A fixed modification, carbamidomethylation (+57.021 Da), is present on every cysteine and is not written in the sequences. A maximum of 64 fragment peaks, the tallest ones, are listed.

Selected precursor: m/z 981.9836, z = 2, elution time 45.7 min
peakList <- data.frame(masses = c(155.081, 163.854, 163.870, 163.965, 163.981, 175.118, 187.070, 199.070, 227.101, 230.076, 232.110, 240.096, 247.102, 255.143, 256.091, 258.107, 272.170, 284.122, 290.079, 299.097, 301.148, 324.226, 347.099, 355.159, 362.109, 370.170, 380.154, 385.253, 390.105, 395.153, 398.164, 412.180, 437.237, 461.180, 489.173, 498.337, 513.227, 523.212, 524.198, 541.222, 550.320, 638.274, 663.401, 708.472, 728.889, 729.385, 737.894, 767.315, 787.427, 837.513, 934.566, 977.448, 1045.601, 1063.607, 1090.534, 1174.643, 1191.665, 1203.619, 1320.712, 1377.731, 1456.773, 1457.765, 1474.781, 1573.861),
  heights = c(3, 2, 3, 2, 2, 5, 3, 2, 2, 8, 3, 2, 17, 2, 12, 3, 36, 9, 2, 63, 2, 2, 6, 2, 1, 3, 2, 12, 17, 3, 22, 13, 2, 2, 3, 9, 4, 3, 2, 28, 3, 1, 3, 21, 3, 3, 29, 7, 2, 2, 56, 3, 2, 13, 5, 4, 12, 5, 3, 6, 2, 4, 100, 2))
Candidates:
- [+43.0058]-GECVPGEQEPEPILIPR (prob. 0.85)
- something else (prob. 0.15)
PTMs: carbamylation on the N-terminus | Mass error: +0.5 ppm | Intensity explained: 72% | Bond coverage: 14 of 16 | Protein's organism: Homo sapiens | Precursor neutral mass: 1961.953 Da | Order taken from the database: G1-E2, P12-I13
Assignments: 155.081 (int PG), 175.118 (y(1)), 187.070 (int GE), 227.101 (int EP), 230.076 (b(2)), 240.096 (int EQ-H2O), 255.143 (y(2)-NH3), 258.107 (int EQ), 272.170 (y(2)), 284.122 (int PGE), 290.079 (int EC), 324.226 (int PIL), 355.159 (int QEP), 362.109 (a(3)), 385.253 (y(3)), 390.105 (b(3)), 412.180 (int PGEQ), 437.237 (int PEPI), 461.180 (a(4)), 489.173 (b(4)), 498.337 (y(4)), 541.222 (int PGEQE), 550.320 (int PEPIL), 638.274 (int PGEQEP), 663.401 (int PEPILI), 708.472 (y(6)), 728.889 (y(13)-H2O++), 729.385 (y(13)-NH3++), 737.894 (y(13)++), 787.427 (y(14)++), 837.513 (y(7)), 934.566 (y(8)), 1045.601 (y(9)-H2O), 1063.607 (y(9)), 1174.643 (y(10)-NH3), 1191.665 (y(10)), 1320.712 (y(11)), 1377.731 (y(12)), 1456.773 (y(13)-H2O), 1457.765 (y(13)-NH3), 1474.781 (y(13)), 1573.861 (y(14))

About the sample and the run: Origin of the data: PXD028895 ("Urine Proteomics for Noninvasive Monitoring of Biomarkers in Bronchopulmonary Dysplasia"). Species: Homo sapiens. Conditions of this sample: material: urine; time: within 72 hours of birth; extract: MStern Blotting tryptic digest. Digestion enzyme: trypsin. Mass spectrometer: Q Exactive. Fragmentation method: HCD.